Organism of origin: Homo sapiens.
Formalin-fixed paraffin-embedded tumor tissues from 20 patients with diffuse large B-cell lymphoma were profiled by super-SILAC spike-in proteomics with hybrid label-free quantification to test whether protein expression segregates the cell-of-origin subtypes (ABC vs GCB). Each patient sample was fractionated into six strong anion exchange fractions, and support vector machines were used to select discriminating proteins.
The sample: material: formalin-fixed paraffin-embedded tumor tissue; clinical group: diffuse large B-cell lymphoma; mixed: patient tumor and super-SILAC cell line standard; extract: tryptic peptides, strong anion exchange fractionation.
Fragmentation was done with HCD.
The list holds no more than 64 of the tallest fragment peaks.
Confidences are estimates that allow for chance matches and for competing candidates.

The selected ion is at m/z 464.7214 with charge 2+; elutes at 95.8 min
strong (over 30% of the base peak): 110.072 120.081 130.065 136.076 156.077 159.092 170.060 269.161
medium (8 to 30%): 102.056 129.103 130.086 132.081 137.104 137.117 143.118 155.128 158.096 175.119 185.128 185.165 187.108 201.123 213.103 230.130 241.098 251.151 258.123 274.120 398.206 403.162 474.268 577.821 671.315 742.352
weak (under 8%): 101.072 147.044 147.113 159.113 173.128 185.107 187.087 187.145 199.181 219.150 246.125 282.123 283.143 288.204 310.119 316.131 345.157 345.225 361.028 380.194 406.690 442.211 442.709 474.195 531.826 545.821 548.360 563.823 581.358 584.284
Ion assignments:
156.077,y1 +H
269.161,y2 +L
398.206,y3 +E
584.284,y4 +W
671.315,y5 +S
742.352,y6 +A
258.123,b2 +WA
345.157,b3 +S
251.151,y2-H2O
380.194,y3-H2O
230.130,a2
403.162,SWE internal
474.195,ASWE internal
102.056,E immonium
110.072,H immonium
159.092,W immonium
Ranking:
1. WASWELH	99%
Error: +4.7 ppm; Cleavages seen: 6 of 6; Protein match: Zinc finger protein 24 (ZNF24, P17028); Observed mass: 927.428 Da; Order not fixed by the main ion series: none